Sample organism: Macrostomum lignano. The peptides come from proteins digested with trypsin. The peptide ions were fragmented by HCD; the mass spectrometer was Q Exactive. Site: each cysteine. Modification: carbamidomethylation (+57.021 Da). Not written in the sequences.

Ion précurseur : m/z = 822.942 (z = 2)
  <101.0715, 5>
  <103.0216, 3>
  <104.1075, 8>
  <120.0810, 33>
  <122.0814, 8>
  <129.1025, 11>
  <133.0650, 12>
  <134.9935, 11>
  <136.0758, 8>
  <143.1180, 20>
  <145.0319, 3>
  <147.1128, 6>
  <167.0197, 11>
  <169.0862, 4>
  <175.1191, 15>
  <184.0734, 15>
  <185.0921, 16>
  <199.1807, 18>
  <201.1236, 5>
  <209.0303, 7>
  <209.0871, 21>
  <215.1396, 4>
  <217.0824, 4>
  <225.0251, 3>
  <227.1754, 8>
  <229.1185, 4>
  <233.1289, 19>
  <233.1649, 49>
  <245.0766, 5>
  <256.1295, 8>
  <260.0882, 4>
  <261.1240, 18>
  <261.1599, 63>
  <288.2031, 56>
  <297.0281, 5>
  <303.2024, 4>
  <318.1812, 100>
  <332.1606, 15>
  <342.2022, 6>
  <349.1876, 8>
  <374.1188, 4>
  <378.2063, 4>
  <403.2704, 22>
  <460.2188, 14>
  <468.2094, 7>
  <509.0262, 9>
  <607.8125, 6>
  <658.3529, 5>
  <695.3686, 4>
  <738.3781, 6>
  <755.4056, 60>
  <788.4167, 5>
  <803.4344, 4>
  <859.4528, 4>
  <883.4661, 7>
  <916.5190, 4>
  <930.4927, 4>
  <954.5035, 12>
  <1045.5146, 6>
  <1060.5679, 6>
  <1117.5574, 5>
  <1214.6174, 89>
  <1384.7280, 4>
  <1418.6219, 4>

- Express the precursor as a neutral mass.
  Using (m/z − 1.00728) × 2, the mass is 1643.869 Da.

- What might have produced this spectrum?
  FLGIPYAQPPTGDLR - firm, 99%

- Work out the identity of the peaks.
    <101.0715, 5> [Q immonium]
  <103.0216, 3> [?]
  <104.1075, 8> [?]
  <120.0810, 33> [F immonium]
  <122.0814, 8> [?]
  <129.1025, 11> [?]
  <133.0650, 12> [?]
  <134.9935, 11> [?]
  <136.0758, 8> [Y immonium]
  <143.1180, 20> [?]
  <145.0319, 3> [?]
  <147.1128, 6> [?]
  <167.0197, 11> [?]
  <169.0862, 4> [?]
  <175.1191, 15> [y1]
  <184.0734, 15> [?]
  <185.0921, 16> [?]
  <199.1807, 18> [?]
  <201.1236, 5> [internal DL-CO]
  <209.0303, 7> [?]
  <209.0871, 21> [?]
  <215.1396, 4> [?]
  <217.0824, 4> [?]
  <225.0251, 3> [?]
  <227.1754, 8> [?]
  <229.1185, 4> [internal DL]
  <233.1289, 19> [internal PY-CO]
  <233.1649, 49> [a2]
  <245.0766, 5> [?]
  <256.1295, 8> [internal PTG]
  <260.0882, 4> [?]
  <261.1240, 18> [internal PY]
  <261.1599, 63> [b2]
  <288.2031, 56> [y2]
  <297.0281, 5> [?]
  <303.2024, 4> [?]
  <318.1812, 100> [b3]
  <332.1606, 15> [internal PYA]
  <342.2022, 6> [?]
  <349.1876, 8> [?]
  <374.1188, 4> [?]
  <378.2063, 4> [y7++]
  <403.2704, 22> [?]
  <460.2188, 14> [internal PYAQ]
  <468.2094, 7> [internal PPTGD]
  <509.0262, 9> [?]
  <607.8125, 6> [y11++]
  <658.3529, 5> [y6]
  <695.3686, 4> [?]
  <738.3781, 6> [y7-NH3]
  <755.4056, 60> [y7]
  <788.4167, 5> [?]
  <803.4344, 4> [?]
  <859.4528, 4> [?]
  <883.4661, 7> [y8]
  <916.5190, 4> [?]
  <930.4927, 4> [?]
  <954.5035, 12> [y9]
  <1045.5146, 6> [?]
  <1060.5679, 6> [?]
  <1117.5574, 5> [y10]
  <1214.6174, 89> [y11]
  <1384.7280, 4> [y13]
  <1418.6219, 4> [?]